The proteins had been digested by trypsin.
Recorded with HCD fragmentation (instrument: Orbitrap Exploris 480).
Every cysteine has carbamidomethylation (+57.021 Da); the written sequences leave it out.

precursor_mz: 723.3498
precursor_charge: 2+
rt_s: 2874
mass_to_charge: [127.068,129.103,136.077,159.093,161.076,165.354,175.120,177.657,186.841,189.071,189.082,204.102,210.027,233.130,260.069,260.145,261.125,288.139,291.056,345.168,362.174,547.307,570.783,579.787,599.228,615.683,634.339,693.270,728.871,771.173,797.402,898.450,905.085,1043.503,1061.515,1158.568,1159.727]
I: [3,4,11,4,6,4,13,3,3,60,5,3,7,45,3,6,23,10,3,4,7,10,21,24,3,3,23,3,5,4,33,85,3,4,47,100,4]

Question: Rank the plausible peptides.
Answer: MGVPYTYSQMLR (confidence 0.99)

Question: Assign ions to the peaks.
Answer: y1 175.120, y4 547.307, y5 634.339, y6 797.402, y7 898.450, y8 1061.515, y9 1158.568, y9^2 579.787, b2 189.071, b3 288.139, y8-18 1043.503, y9-18^2 570.783, a2 161.076, a3 260.145, int PY-28 233.130, int PY 261.125, int PYT 362.174, immonium Y 136.077

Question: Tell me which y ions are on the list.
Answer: y1, y4, y5, y6, y7, y8 and y9.

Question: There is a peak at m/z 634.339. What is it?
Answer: The annotation at m/z 634.339 is y5, which stands for the last 5 residues (SQMLR), charge 1+.

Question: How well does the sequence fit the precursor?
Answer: The computed m/z is 723.3494; the error is therefore +0.5 ppm.

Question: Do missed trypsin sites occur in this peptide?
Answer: None were missed.